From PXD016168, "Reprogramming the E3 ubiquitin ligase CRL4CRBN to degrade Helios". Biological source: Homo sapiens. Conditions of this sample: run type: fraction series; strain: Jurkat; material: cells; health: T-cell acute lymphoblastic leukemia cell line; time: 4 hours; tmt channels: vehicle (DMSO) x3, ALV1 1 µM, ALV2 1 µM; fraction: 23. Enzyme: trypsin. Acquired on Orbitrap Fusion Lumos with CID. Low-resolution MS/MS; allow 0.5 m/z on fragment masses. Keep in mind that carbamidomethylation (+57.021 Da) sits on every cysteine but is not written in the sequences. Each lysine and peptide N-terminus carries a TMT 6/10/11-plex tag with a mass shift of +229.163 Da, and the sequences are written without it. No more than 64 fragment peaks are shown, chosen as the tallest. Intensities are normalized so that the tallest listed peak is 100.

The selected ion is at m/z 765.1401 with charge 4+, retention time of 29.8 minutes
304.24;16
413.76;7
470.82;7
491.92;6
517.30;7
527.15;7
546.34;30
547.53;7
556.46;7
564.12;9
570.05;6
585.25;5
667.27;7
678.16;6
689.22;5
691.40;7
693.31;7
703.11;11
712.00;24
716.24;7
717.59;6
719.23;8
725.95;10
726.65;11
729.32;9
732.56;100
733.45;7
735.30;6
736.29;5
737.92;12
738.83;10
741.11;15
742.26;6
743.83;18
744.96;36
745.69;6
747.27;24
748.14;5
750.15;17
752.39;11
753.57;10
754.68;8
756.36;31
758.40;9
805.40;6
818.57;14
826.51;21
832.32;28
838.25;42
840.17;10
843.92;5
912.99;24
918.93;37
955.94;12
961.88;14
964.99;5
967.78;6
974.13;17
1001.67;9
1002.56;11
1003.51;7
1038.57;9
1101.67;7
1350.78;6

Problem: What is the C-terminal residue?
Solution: Arginine, i.e. R.

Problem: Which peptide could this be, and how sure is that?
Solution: ERPVDREPVDREPVVCHPDLEER
Estimated confidence: firm

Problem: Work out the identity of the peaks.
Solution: y2 = 304.24; b5^2 = 413.76; b6^2 = 491.92; y4 = 546.34; y4+i = 547.53; b7^2 = 556.46; b10^2 = 712.00; y18^3 = 744.96; y6 = 758.40; y13^2 = 818.57; b5 = 826.51; b19^3 = 838.25; b21^3 = 918.93; b22^3 = 961.88; y16-H2O^2 = 964.99; y16^2 = 974.13; y17^2 = 1038.57; y11 = 1350.78

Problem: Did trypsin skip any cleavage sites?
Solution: Uncut after R6 and R11; total 2.

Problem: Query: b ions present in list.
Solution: b5, b6, b7, b10, b19, b21 and b22.

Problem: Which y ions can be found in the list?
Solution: y2, y4, y6, y11, y13, y16, y17 and y18.